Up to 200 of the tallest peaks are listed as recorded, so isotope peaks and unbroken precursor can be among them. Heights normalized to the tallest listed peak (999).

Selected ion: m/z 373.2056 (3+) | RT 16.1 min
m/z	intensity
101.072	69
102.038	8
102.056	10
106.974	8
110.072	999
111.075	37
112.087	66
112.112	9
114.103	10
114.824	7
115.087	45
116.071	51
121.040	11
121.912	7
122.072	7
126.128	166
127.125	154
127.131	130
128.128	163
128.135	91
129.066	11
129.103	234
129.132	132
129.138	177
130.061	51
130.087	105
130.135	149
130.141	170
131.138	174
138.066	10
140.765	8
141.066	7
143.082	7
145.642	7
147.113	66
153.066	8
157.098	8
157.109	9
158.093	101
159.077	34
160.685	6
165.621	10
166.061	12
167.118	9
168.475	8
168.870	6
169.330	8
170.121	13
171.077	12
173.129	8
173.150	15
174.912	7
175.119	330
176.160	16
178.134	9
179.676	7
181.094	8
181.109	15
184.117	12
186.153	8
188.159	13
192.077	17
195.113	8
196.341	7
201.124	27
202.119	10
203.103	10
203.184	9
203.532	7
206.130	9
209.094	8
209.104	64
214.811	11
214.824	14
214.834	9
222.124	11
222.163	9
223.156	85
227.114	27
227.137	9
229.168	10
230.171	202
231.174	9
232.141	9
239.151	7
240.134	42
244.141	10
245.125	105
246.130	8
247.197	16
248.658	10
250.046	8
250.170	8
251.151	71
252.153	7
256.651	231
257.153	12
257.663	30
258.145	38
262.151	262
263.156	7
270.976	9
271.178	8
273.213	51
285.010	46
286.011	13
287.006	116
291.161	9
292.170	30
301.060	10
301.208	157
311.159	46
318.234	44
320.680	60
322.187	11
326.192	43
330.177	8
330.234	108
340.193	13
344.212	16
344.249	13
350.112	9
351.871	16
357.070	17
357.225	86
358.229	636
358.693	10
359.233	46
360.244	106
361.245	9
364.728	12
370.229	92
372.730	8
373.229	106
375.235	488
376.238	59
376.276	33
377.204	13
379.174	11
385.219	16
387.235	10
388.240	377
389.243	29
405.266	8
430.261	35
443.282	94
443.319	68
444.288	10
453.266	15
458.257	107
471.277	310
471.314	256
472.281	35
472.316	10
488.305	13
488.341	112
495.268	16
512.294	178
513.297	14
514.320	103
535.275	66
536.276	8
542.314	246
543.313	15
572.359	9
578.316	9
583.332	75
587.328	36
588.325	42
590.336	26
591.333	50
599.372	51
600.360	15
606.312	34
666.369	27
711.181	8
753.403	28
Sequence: (tmt)-ASM(ox)AHISR
Probability correct: 99%
Competing matches: -
PTMs: a TMT 6/10/11-plex tag on the N-terminus and oxidation on M3
Calculated mass: 1116.5913 Da
Mass error: +3.3 ppm
Intensity explained: 64%
Backbone bonds with an ion: 7 of 7
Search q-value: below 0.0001
Protein's organism: Mus musculus
Precursor neutral mass: 1116.595 Da
Order not fixed by the main ion series: none
Annotated peaks: 110.072 is imm. H | 111.075 is imm. H 13C | 112.087 is imm. R-NH3 | 126.128 is reporter ion | 127.125 is reporter ion | 127.131 is reporter ion | 128.128 is reporter ion | 128.135 is reporter ion | 129.132 is reporter ion | 129.138 is reporter ion | 130.135 is reporter ion | 130.141 is reporter ion | 131.138 is reporter ion | 157.109 is y1-H2O | 158.093 is y1-NH3 | 173.129 is IS-CO internal | 175.119 is y1 | 181.109 is AH-CO internal | 195.113 is y5+++ | 201.124 is IS internal | 209.104 is AH internal | 223.156 is HI-CO internal | 230.171 is cleaved tag | 231.174 is cleaved tag 13C | 244.141 is y2-H2O | 245.125 is y2-NH3 | 246.130 is y2-NH3 13C | 251.151 is HI internal | 252.153 is HI internal 13C | 256.651 is y4++ | 257.153 is y4++ 13C | 262.151 is y2 | 263.156 is y2 13C | 273.213 is a1 | 292.170 is y5++ | 301.208 is b1 | 322.187 is AHI internal | 351.871 is precursor-CH4SO+++ | 357.225 is y3-H2O | 360.244 is a2 | 361.245 is a2 13C | 370.229 is b2-H2O | 375.235 is y3 | 376.238 is y3 13C | 388.240 is b2 | 389.243 is b2 13C | 471.277 is b3-CH4SO | 472.281 is b3-CH4SO 13C | 495.268 is y4-NH3 | 512.294 is y4 | 513.297 is y4 13C | 535.275 is b3 | 536.276 is b3 13C | 542.314 is b4-CH4SO | 543.313 is b4-CH4SO 13C | 578.316 is a4 | 583.332 is y5 | 606.312 is b4 | 666.369 is y6-CH4SO | 753.403 is y7-CH4SO

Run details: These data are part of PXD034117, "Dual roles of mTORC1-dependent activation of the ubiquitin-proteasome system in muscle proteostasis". The sample was sourced from Mus musculus. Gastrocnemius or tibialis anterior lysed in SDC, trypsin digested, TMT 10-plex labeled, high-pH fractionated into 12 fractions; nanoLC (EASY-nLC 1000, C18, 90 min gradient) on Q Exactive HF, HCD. Recorded for this sample: material: skeletal muscle. The protein sample was treated with trypsin for digestion. Acquired on Q Exactive HF.